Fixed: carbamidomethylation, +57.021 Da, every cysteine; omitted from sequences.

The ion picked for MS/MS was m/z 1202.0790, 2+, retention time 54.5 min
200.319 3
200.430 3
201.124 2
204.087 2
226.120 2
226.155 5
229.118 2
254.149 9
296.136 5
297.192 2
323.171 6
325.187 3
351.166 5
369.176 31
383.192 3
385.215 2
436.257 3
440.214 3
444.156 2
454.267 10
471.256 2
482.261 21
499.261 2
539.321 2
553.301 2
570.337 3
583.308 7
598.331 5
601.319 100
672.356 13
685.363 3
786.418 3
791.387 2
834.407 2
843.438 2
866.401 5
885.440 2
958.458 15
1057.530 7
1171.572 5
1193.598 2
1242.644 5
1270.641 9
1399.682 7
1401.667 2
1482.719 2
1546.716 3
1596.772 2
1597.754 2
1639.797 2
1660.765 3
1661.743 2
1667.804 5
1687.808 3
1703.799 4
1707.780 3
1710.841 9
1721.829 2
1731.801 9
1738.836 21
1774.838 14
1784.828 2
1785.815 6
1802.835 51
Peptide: DLRNVSTGDVNVEM[Oxidation]NAAPGVDLT [0.99]
Calculated mass: 2402.1384 Da
Mass error: +2.1 ppm
Bond coverage: 16 of 22
Protein match: Keratin, type I cytoskeletal 10 (KRT10, P13645)
Location: 293-315
Protein's organism: Homo sapiens
Neutral mass: 2402.143 Da
Peptide ends: one end was not made by the enzyme
Residues the ladder does not order: D1-L2, P18-T23
Fragment assignments:
200.319 3 unknown
200.430 3 unknown
201.124 2 a2
204.087 2 unknown
226.120 2 int. APG
226.155 5 unknown
229.118 2 b2
254.149 9 int. PGV
296.136 5 unknown
297.192 2 unknown
323.171 6 unknown
325.187 3 int. APGV
351.166 5 unknown
369.176 31 int. PGVD
383.192 3 unknown
385.215 2 b3
436.257 3 unknown
440.214 3 unknown
444.156 2 unknown
454.267 10 unknown
471.256 2 unknown
482.261 21 int. PGVDL
499.261 2 b4
539.321 2 unknown
553.301 2 unknown
570.337 3 a5
583.308 7 y6-H2O
598.331 5 b5
601.319 100 y6
672.356 13 y7
685.363 3 b6
786.418 3 b7
791.387 2 unknown
834.407 2 unknown
843.438 2 b8
866.401 5 b16²⁺
885.440 2 unknown
958.458 15 b9
1057.530 7 b10
1171.572 5 b11
1193.598 2 unknown
1242.644 5 a12
1270.641 9 b12
1399.682 7 b13
1401.667 2 unknown
1482.719 2 b14-CH4SO
1546.716 3 b14
1596.772 2 b15-CH4SO
1597.754 2 unknown
1639.797 2 unknown
1660.765 3 b15
1661.743 2 unknown
1667.804 5 b16-CH4SO
1687.808 3 unknown
1703.799 4 a16
1707.780 3 unknown
1710.841 9 unknown
1721.829 2 unknown
1731.801 9 b16
1738.836 21 b17-CH4SO
1774.838 14 a17
1784.828 2 b17-H2O
1785.815 6 b17-NH3
1802.835 51 b17

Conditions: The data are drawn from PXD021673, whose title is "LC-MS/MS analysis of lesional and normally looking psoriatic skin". The sample originates from Homo sapiens. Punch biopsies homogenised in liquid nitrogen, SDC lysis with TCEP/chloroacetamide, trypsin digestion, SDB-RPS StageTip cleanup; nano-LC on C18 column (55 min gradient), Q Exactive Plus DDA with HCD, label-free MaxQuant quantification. Sample conditions: material: healthy skin; clinical group: healthy volunteer. The proteins had been digested by trypsin. How were the ions fragmented? By HCD.